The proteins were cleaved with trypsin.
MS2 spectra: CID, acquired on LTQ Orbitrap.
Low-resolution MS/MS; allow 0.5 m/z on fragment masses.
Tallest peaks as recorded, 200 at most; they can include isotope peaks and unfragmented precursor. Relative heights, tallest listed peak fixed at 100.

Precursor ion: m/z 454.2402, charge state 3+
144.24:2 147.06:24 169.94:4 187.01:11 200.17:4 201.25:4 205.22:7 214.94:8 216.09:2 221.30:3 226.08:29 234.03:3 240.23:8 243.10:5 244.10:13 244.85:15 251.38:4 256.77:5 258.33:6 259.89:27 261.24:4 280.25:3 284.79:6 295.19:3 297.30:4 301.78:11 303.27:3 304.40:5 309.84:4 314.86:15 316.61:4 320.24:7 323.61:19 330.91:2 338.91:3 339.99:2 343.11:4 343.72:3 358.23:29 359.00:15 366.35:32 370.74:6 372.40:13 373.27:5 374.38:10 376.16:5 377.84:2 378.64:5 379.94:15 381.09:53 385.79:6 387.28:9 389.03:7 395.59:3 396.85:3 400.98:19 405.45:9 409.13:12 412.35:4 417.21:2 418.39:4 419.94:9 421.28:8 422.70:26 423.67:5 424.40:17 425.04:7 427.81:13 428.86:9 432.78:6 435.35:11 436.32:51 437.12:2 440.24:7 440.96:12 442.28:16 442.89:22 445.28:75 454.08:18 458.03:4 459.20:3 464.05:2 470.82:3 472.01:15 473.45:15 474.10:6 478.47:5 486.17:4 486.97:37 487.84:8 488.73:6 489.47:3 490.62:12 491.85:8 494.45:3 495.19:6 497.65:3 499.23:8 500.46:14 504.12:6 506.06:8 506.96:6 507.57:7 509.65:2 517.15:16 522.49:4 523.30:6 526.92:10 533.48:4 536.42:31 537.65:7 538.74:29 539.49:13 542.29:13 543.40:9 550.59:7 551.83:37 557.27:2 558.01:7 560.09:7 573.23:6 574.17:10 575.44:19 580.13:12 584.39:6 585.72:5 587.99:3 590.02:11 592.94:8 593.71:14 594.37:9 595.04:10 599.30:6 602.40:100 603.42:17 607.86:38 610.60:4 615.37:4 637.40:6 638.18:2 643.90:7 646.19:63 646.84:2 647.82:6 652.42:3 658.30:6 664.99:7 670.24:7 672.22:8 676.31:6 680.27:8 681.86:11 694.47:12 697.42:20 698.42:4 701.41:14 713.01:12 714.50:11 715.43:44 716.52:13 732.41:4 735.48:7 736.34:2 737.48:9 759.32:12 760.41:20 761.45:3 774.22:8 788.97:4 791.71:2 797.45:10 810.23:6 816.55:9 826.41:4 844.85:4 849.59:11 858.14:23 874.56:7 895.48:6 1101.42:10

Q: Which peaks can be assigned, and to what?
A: y5+ = 602.40; b6+ = 646.19; y6+ = 715.43; b11++ = 607.86; y8++ or y4+ = 486.97; y6++ = 358.23; y7++ = 422.70; y1+ = 147.06; b6++ = 323.61; y5+ 13C = 603.42; b5+ = 517.15; y6+ 13C = 716.52; b7+ = 759.32; y10++ = 580.13; y5++ = 301.78; b10+ = 1101.42; b5-H2O+ = 499.23

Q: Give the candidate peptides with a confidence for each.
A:
#1 SDKGEELDNLIK: 99%

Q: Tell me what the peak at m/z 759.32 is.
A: Identity of m/z 759.32: b7+ - the first 7 residues (SDKGEEL), charge 1+.

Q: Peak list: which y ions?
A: y1, y5, y6, y7 and y10.

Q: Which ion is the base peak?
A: The peak at m/z 602.40 is y5+: the last 5 residues (DNLIK), charge 1+.